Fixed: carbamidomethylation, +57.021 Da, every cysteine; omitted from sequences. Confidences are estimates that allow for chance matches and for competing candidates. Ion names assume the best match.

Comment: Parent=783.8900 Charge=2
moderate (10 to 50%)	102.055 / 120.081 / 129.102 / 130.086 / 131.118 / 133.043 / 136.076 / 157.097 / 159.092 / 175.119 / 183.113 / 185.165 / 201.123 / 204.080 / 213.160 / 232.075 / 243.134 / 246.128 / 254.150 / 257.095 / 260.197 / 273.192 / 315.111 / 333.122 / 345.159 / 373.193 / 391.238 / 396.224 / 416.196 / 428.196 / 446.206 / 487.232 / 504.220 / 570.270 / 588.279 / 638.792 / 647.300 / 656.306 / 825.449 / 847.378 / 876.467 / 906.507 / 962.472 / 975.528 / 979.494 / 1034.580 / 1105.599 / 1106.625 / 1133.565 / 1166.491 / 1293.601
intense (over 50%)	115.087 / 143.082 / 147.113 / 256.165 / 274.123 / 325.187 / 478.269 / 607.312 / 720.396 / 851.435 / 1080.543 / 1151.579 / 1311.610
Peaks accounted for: 1151.579 (y10), 1080.543 (y9), 143.082 (b1), 478.269 (y4), 851.435 (y7), 147.113 (y1), 1311.610 (y11), 115.087 (a1), 256.165 (b2), 274.123 (int. IC), 720.396 (y6), 607.312 (y5), 133.043 (immonium C(cam)), 979.494 (y8), 129.102 (y1-H2O), 232.075 (int. CA), 260.197 (y2), 130.086 (y1-NH3), 204.080 (int. CA-CO), 416.196 (b3), 345.159 (int. ICA), 847.378 (b7), 962.472 (y8-NH3), 333.122 (int. CAT), 647.300 (y11-H2O^2), 588.279 (b5), 315.111 (int. CAT-H2O), 1133.565 (y10-H2O), 246.128 (int. IC-CO), 570.270 (b5-H2O), 391.238 (y3), 656.306 (y11^2), 373.193 (int. QML), 1293.601 (y11-H2O), 487.232 (b4), 243.134 (int. LE), 446.206 (int. ICAT), 102.055 (immonium E)
Putative IDs: {"[Carbamyl]-VICATQMLESMIK": "99%"}
Elemental formula: C65H115N17O21S3 | Theoretical neutral mass: 1565.7616 Da | Error: +2.5 ppm | Cleavages seen: 12 of 12 | Species: Homo sapiens | Neutral mass: 1565.765 Da | Order not shown by the fragments: none

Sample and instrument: Material from Homo sapiens was analysed. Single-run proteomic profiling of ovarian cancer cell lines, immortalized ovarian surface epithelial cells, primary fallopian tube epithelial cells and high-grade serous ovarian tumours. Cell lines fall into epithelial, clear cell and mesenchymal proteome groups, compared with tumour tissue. Sample conditions: material: cell line; strain: KURAMOCHI. Fragmentation technique: HCD.